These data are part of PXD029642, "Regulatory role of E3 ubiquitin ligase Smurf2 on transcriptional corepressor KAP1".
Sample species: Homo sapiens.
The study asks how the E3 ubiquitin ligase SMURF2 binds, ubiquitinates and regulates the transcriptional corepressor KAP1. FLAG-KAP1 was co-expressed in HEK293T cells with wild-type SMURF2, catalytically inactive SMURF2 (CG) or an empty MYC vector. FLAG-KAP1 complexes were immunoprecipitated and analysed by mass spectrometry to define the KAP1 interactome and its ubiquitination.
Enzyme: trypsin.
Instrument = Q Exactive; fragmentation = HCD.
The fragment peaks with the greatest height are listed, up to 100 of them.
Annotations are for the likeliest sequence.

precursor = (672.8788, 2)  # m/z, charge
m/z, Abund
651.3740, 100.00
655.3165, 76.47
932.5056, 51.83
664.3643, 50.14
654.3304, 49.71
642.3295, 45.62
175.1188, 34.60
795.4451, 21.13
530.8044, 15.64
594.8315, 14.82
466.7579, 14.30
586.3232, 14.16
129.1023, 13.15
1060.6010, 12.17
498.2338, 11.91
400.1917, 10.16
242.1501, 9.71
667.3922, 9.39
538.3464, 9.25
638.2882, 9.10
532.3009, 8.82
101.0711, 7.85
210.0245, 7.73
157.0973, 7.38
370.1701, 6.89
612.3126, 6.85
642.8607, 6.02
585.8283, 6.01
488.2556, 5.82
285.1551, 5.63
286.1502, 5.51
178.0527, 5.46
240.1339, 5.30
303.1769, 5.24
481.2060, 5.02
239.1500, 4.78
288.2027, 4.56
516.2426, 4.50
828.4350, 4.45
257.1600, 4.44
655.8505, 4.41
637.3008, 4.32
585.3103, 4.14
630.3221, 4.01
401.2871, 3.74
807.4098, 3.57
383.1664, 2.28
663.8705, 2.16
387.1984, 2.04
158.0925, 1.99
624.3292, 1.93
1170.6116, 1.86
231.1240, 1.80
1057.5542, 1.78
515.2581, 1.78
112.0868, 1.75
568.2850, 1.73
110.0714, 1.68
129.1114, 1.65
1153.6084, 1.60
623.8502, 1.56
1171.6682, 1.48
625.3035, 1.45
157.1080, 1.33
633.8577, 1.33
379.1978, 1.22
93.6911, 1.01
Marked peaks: y1 at 175.1188, y2 at 288.2027, y3 at 401.2871, y4 at 538.3464, y5 at 667.3922, y6 at 795.4451, y7 at 932.5056, y7++ at 466.7579, y8 at 1060.6010, y8++ at 530.8044, y9++ at 594.8315, b1 at 157.0973, b2 at 285.1551, b6 at 807.4098, b8 at 1057.5542, b9++ at 585.8283, y1-H2O at 157.1080, y1-NH3 at 158.0925, y9-NH3++ at 586.3232, b4-H2O at 532.3009, b9-NH3 at 1153.6084, a1 at 129.1023, a2 at 257.1600, precursor-H2O++ at 663.8705, precursor-NH3++ at 664.3643, imm(Q) at 101.0711, imm(H) at 110.0714, imm(R-NH3) at 112.0868
Suggested sequence: [+43.0058]-IQKHQEHILR
Estimated probability: 70%